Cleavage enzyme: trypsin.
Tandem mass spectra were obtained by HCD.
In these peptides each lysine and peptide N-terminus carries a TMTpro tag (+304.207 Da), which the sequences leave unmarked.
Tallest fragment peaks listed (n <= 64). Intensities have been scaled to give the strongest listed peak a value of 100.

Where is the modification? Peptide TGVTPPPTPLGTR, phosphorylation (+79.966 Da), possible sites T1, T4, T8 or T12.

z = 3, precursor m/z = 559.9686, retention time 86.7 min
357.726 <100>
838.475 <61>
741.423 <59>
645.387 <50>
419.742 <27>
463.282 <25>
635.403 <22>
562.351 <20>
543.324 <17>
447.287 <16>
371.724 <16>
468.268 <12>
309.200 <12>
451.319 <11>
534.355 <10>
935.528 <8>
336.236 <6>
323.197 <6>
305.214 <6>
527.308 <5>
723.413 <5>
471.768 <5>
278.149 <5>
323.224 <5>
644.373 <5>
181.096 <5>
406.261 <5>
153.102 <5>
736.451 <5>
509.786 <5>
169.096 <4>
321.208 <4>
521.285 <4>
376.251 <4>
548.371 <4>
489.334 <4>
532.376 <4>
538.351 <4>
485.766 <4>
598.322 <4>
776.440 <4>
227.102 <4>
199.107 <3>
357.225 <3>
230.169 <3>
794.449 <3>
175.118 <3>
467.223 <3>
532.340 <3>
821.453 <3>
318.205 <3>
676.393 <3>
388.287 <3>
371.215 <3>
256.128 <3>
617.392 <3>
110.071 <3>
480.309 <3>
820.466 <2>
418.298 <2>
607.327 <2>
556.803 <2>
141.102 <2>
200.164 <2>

Placement on T4 fits b1 at 406.261, b2 at 463.282 and b3 at 562.351; placement on T1 does not. The evidence from y8^2+ at 419.742, y7 at 741.423 and y8 at 838.475 fits T4 and not T8. With the modification on T4 there is a fit to y8^2+ at 419.742, y7 at 741.423 and y8 at 838.475; with it on T12 there is not. The peptide is TGVT[Phospho]PPPTPLGTR, with the modification on T4.

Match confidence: very high
Assignments: y8 838.475, y7 741.423, b4-H3PO4 645.387, y8^2+ 419.742, b2 463.282, b3 562.351, y5 543.324, y9^2+ 468.268, a3 534.355, y9 935.528, cleaved tag 305.214, precursor-H3PO4^3+ 527.308, y7-H2O 723.413, y6 644.373, PT-H2O internal 181.096, b1 406.261, y10-H3PO4^2+ 509.786, PT internal 199.107, y1 175.118, y8-NH3 821.453, y7^2+ 371.215, y8-H2O 820.466